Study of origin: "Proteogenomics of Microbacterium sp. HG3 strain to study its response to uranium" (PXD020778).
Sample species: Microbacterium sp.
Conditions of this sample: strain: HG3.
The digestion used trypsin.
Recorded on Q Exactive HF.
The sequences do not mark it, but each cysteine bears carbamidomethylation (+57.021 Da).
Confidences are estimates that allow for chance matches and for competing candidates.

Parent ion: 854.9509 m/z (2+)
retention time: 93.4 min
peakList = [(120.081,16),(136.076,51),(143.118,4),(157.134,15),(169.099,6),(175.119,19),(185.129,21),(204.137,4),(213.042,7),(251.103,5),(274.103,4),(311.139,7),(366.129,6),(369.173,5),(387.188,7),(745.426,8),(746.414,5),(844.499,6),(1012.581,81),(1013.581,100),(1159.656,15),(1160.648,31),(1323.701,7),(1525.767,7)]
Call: LASDYFPAVALSVAER
Reliability: fairly high, 90%
Runners-up: nothing close
Modified residues: none
Formula: C78H121N19O24
Bond coverage: 7 of 15
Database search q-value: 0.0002
Measured neutral mass: 1707.887 Da
Residues the ladder does not order: L1-A2, S3-D4, P7-A8, A10-E15
Fragment assignments:
- 120.081: Imm-F
- 136.076: Imm-Y
- 157.134: a2
- 169.099: int PA
- 175.119: y1
- 185.129: b2
- 274.103: int ASD
- 311.139: int YF
- 366.129: int SDY
- 369.173: b4-H2O
- 387.188: b4
- 745.426: y7
- 844.499: y8
- 1012.581: y10
- 1013.581: y10 M+1
- 1159.656: y11